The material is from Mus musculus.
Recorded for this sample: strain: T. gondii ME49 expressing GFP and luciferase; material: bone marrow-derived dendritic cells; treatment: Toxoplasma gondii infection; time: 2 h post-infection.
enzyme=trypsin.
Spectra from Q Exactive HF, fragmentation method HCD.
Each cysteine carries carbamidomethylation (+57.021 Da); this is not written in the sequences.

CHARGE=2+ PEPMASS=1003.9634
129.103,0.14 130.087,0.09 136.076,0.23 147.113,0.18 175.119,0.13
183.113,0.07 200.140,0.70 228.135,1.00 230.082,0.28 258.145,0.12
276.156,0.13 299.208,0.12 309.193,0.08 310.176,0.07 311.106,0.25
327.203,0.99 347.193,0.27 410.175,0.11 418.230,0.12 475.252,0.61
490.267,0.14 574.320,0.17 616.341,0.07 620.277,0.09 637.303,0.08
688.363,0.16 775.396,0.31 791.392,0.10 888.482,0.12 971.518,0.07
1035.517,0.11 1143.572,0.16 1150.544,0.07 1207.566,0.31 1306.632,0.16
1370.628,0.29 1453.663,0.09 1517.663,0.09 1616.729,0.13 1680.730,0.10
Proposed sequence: NLVYM[+15.9949]YGDM[+15.9949]LSNVGAAEK
Estimated probability: 0.99
Modifications: oxidation on M5 and oxidation on M9; Precursor mass error: -0.1 ppm; Share of listed intensity explained: 92%; Bonds covered: 16 of 17; From protein: Antigen peptide transporter 2 (Tap2, P36371); Stretches of unproven order: N1-L2
Fragment ions: [(129.103, "y1-H2O+"), (130.087, "y1-NH3+"), (136.076, "Imm-Y"), (147.113, "y1+"), (200.140, "a2+"), (228.135, "b2+"), (258.145, "y2-H2O+"), (276.156, "y2+"), (299.208, "a3+"), (309.193, "b3-H2O+"), (310.176, "b3-NH3+"), (311.106, "int. YM[+15.9949]"), (327.203, "b3+"), (347.193, "y3+"), (410.175, "int. VYM[+15.9949]"), (418.230, "y4+"), (475.252, "y5+"), (490.267, "b4+"), (574.320, "y6+"), (620.277, "b5-NH3+"), (637.303, "b5+"), (688.363, "y7+"), (775.396, "y8+"), (888.482, "y9+"), (971.518, "y10-CH4SO+"), (1035.517, "y10+"), (1143.572, "y12-CH4SO+"), (1150.544, "y11+"), (1207.566, "y12+"), (1306.632, "y13-CH4SO+"), (1370.628, "y13+"), (1453.663, "y14-CH4SO+"), (1517.663, "y14+"), (1616.729, "y15-CH4SO+"), (1680.730, "y15+")]